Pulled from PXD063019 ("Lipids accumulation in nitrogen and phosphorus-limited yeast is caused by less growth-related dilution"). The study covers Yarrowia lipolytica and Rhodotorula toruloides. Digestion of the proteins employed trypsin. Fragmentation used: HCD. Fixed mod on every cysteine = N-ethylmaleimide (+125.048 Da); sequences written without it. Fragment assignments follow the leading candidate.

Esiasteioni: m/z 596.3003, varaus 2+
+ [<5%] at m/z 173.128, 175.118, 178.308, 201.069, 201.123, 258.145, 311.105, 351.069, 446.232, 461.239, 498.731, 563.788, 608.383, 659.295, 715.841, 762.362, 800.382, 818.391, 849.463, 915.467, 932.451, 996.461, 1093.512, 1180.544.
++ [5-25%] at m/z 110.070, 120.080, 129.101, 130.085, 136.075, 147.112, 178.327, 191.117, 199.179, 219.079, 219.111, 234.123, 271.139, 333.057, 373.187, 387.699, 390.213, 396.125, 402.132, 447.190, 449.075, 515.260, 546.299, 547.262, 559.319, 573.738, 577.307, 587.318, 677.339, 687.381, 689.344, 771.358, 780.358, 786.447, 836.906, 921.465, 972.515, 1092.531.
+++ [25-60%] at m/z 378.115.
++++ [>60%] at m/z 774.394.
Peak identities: 175.118 = y1 +R | 546.299 = y5 | 677.339 = y6 +M | 774.394 = y7 +P | 387.699 = y7(2+) | 921.465 = y8 +F | 461.239 = y8(2+) | 1092.531 = y10 +GN | 271.139 = b3 +VGN | 515.260 = b5 +FP | 129.101 = a2 | 120.080 = Imm-F
Best match: VGNFPMVANSR, confident, 99%
Chemical formula: C51H82N16O15S; Calculated mass: 1190.5866 Da; Share of listed intensity explained: 35%; Observed mass: 1190.586 Da; Stretches of unproven order: G2-N3, V7-S10